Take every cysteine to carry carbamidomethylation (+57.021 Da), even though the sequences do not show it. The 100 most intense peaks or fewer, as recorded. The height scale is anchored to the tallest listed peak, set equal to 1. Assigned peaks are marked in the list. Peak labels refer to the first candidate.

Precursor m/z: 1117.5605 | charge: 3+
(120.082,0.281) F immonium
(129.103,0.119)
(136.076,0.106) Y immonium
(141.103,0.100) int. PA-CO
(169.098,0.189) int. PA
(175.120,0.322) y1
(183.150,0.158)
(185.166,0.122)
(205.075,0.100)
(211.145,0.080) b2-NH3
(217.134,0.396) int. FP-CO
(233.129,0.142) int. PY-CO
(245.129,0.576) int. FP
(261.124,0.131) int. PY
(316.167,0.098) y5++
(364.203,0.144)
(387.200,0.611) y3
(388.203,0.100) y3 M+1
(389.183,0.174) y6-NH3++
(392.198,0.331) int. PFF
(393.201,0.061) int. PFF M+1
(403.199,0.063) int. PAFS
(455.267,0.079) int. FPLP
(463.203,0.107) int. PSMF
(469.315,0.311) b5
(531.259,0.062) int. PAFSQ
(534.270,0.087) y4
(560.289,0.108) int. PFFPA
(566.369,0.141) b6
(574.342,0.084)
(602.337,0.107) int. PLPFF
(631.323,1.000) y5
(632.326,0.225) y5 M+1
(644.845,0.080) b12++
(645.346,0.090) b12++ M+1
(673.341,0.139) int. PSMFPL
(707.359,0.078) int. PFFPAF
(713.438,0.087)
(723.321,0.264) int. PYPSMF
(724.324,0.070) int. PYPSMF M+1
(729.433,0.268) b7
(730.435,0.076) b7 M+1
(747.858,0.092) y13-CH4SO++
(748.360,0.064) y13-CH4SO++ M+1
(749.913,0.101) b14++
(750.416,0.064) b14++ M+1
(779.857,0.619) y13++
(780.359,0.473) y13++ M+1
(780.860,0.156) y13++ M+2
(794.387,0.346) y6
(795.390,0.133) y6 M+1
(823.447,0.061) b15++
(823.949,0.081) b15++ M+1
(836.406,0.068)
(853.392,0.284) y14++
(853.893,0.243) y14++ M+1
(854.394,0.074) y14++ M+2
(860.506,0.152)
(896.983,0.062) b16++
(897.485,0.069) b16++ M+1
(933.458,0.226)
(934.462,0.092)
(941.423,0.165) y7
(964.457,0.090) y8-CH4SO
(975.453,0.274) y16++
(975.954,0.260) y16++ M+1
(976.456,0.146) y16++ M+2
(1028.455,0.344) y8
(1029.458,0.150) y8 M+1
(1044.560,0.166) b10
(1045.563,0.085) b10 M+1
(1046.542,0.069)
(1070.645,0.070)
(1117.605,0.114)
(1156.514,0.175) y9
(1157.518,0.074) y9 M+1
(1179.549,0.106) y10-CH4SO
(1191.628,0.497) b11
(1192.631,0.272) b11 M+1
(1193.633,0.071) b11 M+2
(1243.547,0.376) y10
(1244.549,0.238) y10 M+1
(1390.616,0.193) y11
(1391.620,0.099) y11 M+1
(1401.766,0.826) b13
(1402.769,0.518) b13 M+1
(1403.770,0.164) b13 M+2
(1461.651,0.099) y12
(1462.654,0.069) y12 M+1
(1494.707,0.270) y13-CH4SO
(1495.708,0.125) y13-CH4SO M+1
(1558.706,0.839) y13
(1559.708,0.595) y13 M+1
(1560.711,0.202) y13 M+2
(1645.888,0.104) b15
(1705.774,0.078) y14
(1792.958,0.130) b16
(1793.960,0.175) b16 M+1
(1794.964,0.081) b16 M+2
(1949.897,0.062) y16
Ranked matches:
1. KVGALPYPSMFPLPFFPAFSQSM[Oxidation]YPFPDR 99%
Elemental formula: C163H228N34O39S2; Calculated mass: 3349.6344 Da; Mass error: +7.5 ppm; Cleavages seen: 21 of 28; Protein: Histone-lysine N-methyltransferase MECOM (MECOM, Q03112); Organism: Homo sapiens; Measured neutral mass: 3349.660 Da

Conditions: The sample comes from Homo sapiens. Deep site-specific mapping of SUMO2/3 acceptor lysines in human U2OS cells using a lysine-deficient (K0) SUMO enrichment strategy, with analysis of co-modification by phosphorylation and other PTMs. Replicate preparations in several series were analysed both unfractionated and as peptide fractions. The sample: strain: U2OS; material: cells; method: Q Exactive HF; fraction: F6. For digestion, trypsin was used. Note that fragmentation was by HCD.